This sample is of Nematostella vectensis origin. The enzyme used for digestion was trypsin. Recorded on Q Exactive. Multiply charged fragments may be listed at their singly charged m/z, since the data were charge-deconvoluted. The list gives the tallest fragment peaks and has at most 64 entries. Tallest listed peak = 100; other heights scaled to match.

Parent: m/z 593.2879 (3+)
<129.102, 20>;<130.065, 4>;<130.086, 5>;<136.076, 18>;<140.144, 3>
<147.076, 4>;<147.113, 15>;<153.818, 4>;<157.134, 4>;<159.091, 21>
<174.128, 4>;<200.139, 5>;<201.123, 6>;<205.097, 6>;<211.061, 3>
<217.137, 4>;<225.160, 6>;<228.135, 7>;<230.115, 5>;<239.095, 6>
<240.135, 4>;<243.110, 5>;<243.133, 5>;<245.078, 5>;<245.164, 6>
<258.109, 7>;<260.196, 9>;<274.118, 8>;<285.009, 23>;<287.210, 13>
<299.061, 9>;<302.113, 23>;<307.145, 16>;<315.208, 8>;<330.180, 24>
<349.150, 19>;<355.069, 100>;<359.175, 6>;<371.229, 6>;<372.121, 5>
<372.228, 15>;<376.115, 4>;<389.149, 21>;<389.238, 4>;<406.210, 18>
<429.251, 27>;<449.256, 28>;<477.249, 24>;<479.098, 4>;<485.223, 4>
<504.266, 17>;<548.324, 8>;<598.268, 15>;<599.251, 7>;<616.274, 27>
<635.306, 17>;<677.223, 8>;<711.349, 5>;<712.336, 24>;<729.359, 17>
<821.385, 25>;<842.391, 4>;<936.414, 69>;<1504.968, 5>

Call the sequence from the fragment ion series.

The neutral mass of the precursor (m/z 593.2879, 3+) is 1776.842 Da.

y series from the C-terminal end, starting value H2O + H+ (19.018):
y1 147.113: +128.095 = K
y2 260.196: +113.083 = L/I
y3 389.238: +129.042 = E
y4 504.266: +115.028 = D
y5 635.306: +131.040 = M
y6 821.385: +186.079 = W
y7 936.414: +115.029 = D
Subtract the last y ion from the whole peptide (MH+): 841.44 = residues not identified by this step

The b series is read from the N-terminus and starts from a proton (1.007):
b2 258.109: +257.102 = a mass that would fit A + W, or C(+57.02) + P, or E + Q
b3 389.149: +131.040 = M
b5 616.274: +227.125 = a mass that would fit A + R, or L/I + N, or Q + V
b6 729.359: +113.085 = L/I

Across the two ladders, b 729.359 to the complement of y 936.414: 113.08 = L/I

These steps get as far as [257.102]M[227.125]LLDWMDELK, leaving the gaps open. I and L are not distinguished.

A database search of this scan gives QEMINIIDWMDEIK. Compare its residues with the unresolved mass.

257.102 = QE (calculated 257.101)
227.125 = IN (calculated 227.127)
The whole peptide comes to 1776.843 Da, against 1776.842 measured.

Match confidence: 0.99
Peak annotations: 129.102 = y1-18, 130.086 = y1-17, 147.113 = y1, 159.091 = W immonium, 230.115 = a2, 258.109 = b2, 260.196 = y2, 359.175 = internal MIN, 371.229 = y3-18, 372.121 = b3-17, 376.115 = internal MDE, 389.149 = b3, 389.238 = y3, 504.266 = y4, 598.268 = b5-18, 599.251 = b5-17, 616.274 = b5, 635.306 = y5, 711.349 = b6-18, 712.336 = b6-17, 729.359 = b6, 821.385 = y6, 936.414 = y7